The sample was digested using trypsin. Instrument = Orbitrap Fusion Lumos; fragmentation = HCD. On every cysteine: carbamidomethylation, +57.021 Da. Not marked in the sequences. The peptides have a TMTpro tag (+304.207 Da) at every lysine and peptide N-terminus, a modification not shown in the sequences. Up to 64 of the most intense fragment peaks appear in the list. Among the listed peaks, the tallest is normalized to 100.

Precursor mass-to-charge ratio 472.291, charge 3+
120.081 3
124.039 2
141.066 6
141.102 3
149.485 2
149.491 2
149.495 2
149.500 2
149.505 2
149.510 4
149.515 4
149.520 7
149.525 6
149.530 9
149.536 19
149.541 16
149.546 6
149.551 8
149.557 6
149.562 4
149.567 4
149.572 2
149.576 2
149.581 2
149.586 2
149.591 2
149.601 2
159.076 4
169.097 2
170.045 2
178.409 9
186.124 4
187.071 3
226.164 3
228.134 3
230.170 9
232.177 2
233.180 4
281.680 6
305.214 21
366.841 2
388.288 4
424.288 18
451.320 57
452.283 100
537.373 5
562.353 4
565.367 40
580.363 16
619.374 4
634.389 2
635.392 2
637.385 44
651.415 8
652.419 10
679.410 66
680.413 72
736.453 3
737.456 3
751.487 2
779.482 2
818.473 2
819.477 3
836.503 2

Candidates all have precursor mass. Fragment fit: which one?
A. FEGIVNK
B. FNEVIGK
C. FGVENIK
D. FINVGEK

Candidate D. b and y ions matched in the spectrum: 4 for A, 3 for B, 3 for C and 8 for D.

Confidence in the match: 0.99
What each peak is: 120.081 = imm(F), 159.076 = internal GE-CO, 187.071 = internal GE, 226.164 = y1++, 228.134 = internal IN, 281.680 = y2-H2O++, 305.214 = cleaved tag, 424.288 = a1, 451.320 = y1, 452.283 = b1, 537.373 = a2, 562.353 = y2-H2O, 565.367 = b2, 580.363 = y2, 619.374 = y3-H2O, 637.385 = y3, 651.415 = a3, 679.410 = b3, 736.453 = y4, 818.473 = b5-NH3